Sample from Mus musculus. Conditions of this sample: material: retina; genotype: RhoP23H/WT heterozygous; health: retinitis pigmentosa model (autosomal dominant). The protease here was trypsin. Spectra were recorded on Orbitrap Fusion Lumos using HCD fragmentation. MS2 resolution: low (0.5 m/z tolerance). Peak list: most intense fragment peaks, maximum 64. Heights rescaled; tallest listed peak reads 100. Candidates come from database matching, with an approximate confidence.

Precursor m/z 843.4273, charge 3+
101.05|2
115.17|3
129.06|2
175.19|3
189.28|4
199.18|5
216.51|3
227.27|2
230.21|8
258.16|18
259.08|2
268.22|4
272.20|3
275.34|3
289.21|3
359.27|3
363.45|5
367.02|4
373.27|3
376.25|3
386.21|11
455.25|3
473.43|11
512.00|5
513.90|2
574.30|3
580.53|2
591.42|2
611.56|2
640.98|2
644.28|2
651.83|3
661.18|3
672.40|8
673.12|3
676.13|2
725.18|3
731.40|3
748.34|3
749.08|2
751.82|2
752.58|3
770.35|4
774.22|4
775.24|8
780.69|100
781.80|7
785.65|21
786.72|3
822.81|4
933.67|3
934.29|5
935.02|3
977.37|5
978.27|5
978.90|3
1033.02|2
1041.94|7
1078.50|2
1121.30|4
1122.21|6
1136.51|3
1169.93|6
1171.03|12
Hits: {"TSPC[+57.0215]QSPTVPEYSAPSLPIRPSR picked at isotope +1": "very likely"}
Calculated monoisotopic mass: 2526.2537 Da
Share of listed intensity explained: 44%
From protein: Synaptojanin-1 (Synj1, Q8CHC4)
Order not shown by the fragments: T1-S2, P3-Q5, P7-V9, P10-E11, Y12-R20, P21-S22
Annotation:
mz,ion
175.19,y1
189.28,b2
258.16,a3 or y4^2+
268.22,b3-H2O
359.27,y3
574.30,b5
644.28,b6-NH3
661.18,b6
672.40,y12^2+
780.69,y21^3+
785.65,y14^2+